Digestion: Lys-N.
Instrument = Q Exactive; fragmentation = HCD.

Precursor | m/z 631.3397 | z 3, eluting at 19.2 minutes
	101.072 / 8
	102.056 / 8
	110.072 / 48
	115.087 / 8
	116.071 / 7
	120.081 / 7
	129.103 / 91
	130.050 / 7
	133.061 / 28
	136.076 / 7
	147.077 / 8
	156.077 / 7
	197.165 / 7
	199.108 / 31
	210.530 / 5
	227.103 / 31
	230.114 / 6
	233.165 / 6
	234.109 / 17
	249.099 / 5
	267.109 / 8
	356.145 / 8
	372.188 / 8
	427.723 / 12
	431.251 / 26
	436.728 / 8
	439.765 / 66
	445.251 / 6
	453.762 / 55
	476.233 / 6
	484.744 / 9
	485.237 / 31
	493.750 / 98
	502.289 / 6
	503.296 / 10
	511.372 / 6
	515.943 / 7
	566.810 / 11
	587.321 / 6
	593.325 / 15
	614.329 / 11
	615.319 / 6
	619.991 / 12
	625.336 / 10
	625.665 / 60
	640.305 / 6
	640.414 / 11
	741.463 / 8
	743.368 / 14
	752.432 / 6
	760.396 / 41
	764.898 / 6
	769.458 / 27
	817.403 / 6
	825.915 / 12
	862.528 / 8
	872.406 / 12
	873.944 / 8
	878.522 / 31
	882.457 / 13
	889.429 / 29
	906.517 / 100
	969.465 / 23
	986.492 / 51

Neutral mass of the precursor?
Subtract 1.00728 from the m/z and multiply the result by 3: 1890.997 Da.

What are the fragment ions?
m/z 101.07: Q immonium
m/z 102.06: E immonium
m/z 110.07: H immonium
m/z 133.06: y1
m/z 199.11: int. PE-CO
m/z 227.10: int. PE
m/z 234.11: y2
m/z 249.10: int. EH-H2O
m/z 267.11: int. EH
m/z 356.15: int. PEE
m/z 372.19: y6-NH3 2+
m/z 445.25: b7-NH3 2+
m/z 453.76: b7 2+
m/z 484.74: y8-H2O 2+
m/z 485.24: y8-NH3 2+
m/z 493.75: y8 2+
m/z 502.29: b8 2+
m/z 503.30: y4
m/z 511.37: b4
m/z 566.81: b9 2+
m/z 614.33: y5-NH3
m/z 625.34: prec-H2O 3+
m/z 625.67: prec-NH3 3+
m/z 640.31: int. PEEQR
m/z 640.41: b5
m/z 741.46: a6
m/z 743.37: y6-NH3
m/z 752.43: b6-NH3
m/z 760.40: y6
m/z 764.90: b12-NH3 2+
m/z 769.46: b6
m/z 817.40: y13-NH3 2+
m/z 825.92: y13 2+
m/z 872.41: y7-NH3
m/z 873.94: y14-NH3 2+
m/z 878.52: a7
m/z 882.46: y14 2+
m/z 906.52: b7
m/z 969.47: y8-NH3
m/z 986.49: y8

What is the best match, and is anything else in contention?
{"KLIREEHPEEQRITN": "99%"}